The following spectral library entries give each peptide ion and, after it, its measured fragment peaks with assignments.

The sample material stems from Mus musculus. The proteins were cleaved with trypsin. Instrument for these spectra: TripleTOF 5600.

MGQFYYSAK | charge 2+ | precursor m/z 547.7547
BEGIN PEAKS
101.072 (15) imm Q;
104.055 (21) imm M;
110.071 (25);
120.082 (100) imm F;
129.103 (26) y1-18;
136.076 (63) imm Y;
147.113 (22) y1;
173.128 (25);
191.118 (18);
201.123 (32) y2-17;
231.098 (21);
233.096 (21);
247.111 (16);
249.100 (13);
258.148 (21);
265.119 (21);
283.155 (13);
288.130 (15);
305.183 (26) y3;
333.163 (13);
334.139 (12);
337.159 (12);
372.214 (12);
373.209 (44);
396.157 (12);
431.241 (23);
468.242 (22) y4;
496.248 (12);
572.250 (12);
588.252 (12);
615.300 (13);
631.303 (20) y5;
647.299 (16);
648.332 (17);
708.381 (13);
778.365 (19) y6;
780.465 (13);
797.371 (15);
876.420 (16);
963.456 (15) y8
END PEAKS
How sure: 99%

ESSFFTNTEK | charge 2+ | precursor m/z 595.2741
BEGIN PEAKS
120.082 (100) imm F;
129.102 (86) y1-18;
130.094 (36);
136.074 (29);
173.125 (43);
175.117 (36);
189.106 (36);
201.130 (45);
207.107 (50);
215.139 (36);
258.124 (38);
268.095 (29);
276.151 (35) y2;
284.155 (29);
299.133 (29);
304.137 (31);
310.116 (29);
317.148 (36);
327.127 (32);
377.204 (36) y3;
382.178 (31);
387.160 (52);
405.189 (50);
411.190 (38);
457.201 (33);
474.219 (43) y4-17;
527.270 (32);
575.269 (43) y5-17;
592.279 (95) y5;
592.314 (36);
683.335 (31);
689.432 (44);
721.353 (36) y6-18;
731.426 (31);
739.350 (86) y6;
739.377 (93);
886.438 (43) y7;
912.428 (29);
915.540 (42);
973.454 (31) y8
END PEAKS
How sure: 99%